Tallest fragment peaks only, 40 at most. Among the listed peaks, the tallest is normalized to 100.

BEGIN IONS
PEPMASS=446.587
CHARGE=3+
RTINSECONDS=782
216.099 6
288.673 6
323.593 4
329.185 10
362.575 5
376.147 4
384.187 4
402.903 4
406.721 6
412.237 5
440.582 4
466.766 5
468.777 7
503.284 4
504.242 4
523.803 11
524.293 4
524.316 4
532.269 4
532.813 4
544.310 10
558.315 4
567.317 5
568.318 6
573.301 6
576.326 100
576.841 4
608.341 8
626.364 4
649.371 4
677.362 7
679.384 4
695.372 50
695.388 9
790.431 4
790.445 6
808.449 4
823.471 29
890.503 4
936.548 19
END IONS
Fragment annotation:
608.341 → y5
695.372 → y6
823.471 → y7
412.237 → y7^2
936.548 → y8
468.777 → y8^2
532.813 → y9^2
576.326 → y10^2
677.362 → y6-18
523.803 → y9-18^2
524.293 → y9-17^2
567.317 → y10-18^2
384.187 → b4-18
440.582 → precursor-18^3
216.099 → SQ internal
Proposed peptides:
1. SVSQIKSYGQLK 99%
Mods: none
Calculated monoisotopic mass: 1336.7351 Da
Cleavages seen: 6 of 11
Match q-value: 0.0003
Residues whose order the peaks leave open: S1-V2, Y8-K12

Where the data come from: Origin (species): Mus musculus. Recorded for this sample: material: muscle; extract: endogenous peptide extract. These are peptides measured without any protease digest. Spectrometer: timsTOF HT.